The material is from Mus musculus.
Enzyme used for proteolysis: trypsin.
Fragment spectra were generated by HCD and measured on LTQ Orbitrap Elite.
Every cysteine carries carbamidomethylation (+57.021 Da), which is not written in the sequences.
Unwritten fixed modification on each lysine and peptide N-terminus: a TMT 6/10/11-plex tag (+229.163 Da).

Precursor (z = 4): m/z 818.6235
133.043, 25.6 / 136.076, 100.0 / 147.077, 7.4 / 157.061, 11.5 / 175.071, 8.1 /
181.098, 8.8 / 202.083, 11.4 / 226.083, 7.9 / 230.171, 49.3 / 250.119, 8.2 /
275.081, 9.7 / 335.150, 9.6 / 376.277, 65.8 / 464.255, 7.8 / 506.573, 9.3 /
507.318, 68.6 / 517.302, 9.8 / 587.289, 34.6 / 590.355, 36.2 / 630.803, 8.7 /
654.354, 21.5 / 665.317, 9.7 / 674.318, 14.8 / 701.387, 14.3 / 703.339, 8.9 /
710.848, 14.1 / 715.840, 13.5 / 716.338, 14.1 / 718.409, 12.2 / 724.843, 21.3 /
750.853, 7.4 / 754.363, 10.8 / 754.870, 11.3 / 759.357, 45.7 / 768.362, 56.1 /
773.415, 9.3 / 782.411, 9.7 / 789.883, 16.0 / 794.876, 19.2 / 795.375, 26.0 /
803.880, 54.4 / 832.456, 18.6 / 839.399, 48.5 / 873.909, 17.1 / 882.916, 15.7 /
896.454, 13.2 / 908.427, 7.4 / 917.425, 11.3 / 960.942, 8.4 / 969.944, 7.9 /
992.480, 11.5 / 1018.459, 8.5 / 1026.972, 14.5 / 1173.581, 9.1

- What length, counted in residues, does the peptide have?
  Its length is 24 residues.

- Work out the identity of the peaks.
  376.277 y1
507.318 y2
654.354 y3
782.411 y4
896.454 y5
464.255 b5^2
1173.581 b7
587.289 b7^2
630.803 b8^2
674.318 b9^2
724.843 b10^2
768.362 b11^2
803.880 b12^2
839.399 b13^2
882.916 b14^2
969.944 b16^2
1026.972 b17^2
590.355 y3-CH4SO
718.409 y4-CH4SO
832.456 y5-CH4SO
773.415 b4-NH3
665.317 b9-H2O^2
715.840 b10-H2O^2
716.338 b10-NH3^2
759.357 b11-H2O^2
794.876 b12-H2O^2
795.375 b12-NH3^2
873.909 b14-H2O^2
917.425 b15-H2O^2
960.942 b16-H2O^2
1018.459 b17-NH3^2
147.077 int SS-CO
157.061 int SS-H2O
175.071 int SS
202.083 int SN
275.081 int CN
133.043 immonium C(cam)
136.076 immonium Y
230.171 whole tag

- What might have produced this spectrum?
  - FERQHMDSSTSAASSSNYCNQM[Oxidation]MK: 0.95